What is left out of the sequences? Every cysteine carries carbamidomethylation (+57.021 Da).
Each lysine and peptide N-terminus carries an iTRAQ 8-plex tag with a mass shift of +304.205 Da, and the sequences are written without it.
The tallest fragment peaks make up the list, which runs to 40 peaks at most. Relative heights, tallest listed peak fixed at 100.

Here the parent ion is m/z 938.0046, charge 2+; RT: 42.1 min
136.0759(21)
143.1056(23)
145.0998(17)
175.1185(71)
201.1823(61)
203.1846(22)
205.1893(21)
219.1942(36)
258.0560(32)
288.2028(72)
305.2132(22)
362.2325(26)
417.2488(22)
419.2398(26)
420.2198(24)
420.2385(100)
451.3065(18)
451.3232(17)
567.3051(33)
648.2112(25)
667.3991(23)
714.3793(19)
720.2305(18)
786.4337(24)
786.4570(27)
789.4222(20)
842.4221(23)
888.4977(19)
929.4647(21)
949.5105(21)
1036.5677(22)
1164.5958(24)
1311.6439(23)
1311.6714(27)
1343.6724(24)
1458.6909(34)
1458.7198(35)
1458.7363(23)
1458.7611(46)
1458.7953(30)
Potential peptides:
#1 GGLQEVAEQLELER, probability 90%
Modifications: only the fixed ones
Monoisotopic mass: 1874.0052 Da
Precursor error: -5.6 ppm
Explained intensity: 21%
Bond coverage: 6 of 13
Protein match: poly(A)-specific ribonuclease (CNOT7, A0ABI7YC75)
Position in protein: 226-239
Species: Felis catus
Measured neutral mass: 1873.995 Da
Fragment matches: 175.12 (y_1), 305.21 (tag ion), 362.23 (b_1), 417.25 (y_3), 789.42 (b_5), 888.50 (b_6), 1343.67 (y_11), 1458.76 (b_11)

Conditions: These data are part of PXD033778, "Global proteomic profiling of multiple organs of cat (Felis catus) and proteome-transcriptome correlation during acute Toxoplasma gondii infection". Organism(s): Felis catus. Conditions of this sample: time: 7 days post-infection. Digestion: trypsin. The measurements were made on TripleTOF 5600.